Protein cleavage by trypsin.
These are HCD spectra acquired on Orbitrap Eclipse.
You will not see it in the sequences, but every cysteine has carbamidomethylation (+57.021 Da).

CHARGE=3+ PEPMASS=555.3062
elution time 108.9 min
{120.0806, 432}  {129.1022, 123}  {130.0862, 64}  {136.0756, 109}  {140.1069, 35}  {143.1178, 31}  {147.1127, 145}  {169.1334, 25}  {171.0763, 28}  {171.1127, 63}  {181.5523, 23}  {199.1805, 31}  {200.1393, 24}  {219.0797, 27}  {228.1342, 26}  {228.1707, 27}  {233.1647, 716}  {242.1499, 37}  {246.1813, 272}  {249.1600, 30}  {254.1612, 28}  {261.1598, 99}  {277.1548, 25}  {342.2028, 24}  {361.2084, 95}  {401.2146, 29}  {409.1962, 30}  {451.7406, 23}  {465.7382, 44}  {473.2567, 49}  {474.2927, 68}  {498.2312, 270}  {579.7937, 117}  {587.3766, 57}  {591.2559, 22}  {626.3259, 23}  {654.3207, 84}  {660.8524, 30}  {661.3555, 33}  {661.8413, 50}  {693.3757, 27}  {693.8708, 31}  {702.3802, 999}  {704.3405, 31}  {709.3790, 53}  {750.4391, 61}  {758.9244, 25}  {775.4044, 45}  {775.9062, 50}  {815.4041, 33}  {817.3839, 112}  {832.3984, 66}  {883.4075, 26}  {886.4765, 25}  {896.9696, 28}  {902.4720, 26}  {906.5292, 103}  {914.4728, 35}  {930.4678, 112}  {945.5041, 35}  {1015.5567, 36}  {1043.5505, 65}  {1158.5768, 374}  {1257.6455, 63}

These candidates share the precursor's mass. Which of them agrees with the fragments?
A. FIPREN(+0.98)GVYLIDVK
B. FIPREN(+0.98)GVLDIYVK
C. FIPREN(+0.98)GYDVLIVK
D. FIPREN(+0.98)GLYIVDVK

It is A, FIPREN(+0.98)GVYLIDVK.

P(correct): 95%
Fragment ions: 702.38 [y(12)^2], 233.16 [a(2)], 120.08 [immonium F], 246.18 [y(2)], 498.23 [internal PREN(+0.98)], 147.11 [y(1)], 129.10 [y(1)-18], 136.08 [immonium Y], 906.53 [y(8)], 261.16 [b(2)], 361.21 [y(3)], 654.32 [internal PREN(+0.98)GV], 474.29 [y(4)], 130.09 [y(1)-17], 750.44 [y(6)], 587.38 [y(5)], 914.47 [b(8)], 815.40 [b(7)], 693.87 [y(12)-17^2], 249.16 [internal YL-28], 254.16 [internal PR], 693.38 [y(12)-18^2], 228.17 [y(2)-18], 758.92 [y(13)^2], 277.15 [internal YL], 886.48 [a(8)], 342.20 [internal LID], 626.33 [b(5)-17]